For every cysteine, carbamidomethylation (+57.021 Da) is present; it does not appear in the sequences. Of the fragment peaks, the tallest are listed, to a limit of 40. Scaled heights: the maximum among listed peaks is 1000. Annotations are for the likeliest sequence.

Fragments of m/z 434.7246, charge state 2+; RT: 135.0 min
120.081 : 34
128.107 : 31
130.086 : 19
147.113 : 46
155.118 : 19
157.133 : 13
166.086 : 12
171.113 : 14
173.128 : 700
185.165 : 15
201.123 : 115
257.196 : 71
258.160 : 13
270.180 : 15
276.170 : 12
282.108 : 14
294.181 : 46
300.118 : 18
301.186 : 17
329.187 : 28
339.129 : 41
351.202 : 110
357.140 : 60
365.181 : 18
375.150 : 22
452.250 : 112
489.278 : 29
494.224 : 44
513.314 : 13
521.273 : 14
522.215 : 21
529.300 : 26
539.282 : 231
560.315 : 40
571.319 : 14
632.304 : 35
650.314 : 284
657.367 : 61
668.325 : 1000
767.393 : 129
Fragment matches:
147.113 y1 +K
294.181 y2 +F
351.202 y3 +G
452.250 y4 +T
539.282 y5 +S
668.325 y6 +E
767.393 y7 +V
201.123 b2 +TV
130.086 y1-NH3
276.170 y2-H2O
521.273 y5-H2O
650.314 y6-H2O
173.128 a2
375.150 int(ESTG)
120.081 imm(F)
Candidate: TVESTGFK - 99%
Formula: C38H61N9O14
Calculated monoisotopic mass: 867.4338 Da
Intensity explained: 81%

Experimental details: Sample from Schaalia odontolytica. The study asks how association with the ultrasmall epibiont Saccharibacteria (TM7) changes its host bacterium Schaalia odontolytica XH001 and its ability to induce periodontal inflammation. Cell wall proteomes of XH001 cultures with and without the TM7 epibiont (5 biological replicates each) were compared by nanoLC-MS/MS. Conditions of this sample: material: cell wall; medium: brain heart infusion (BHI) broth; time: 24 h growth; extract: mutanolysin-released cell wall proteins. Digestion of the proteins employed trypsin. Analysis was carried out on Orbitrap Fusion.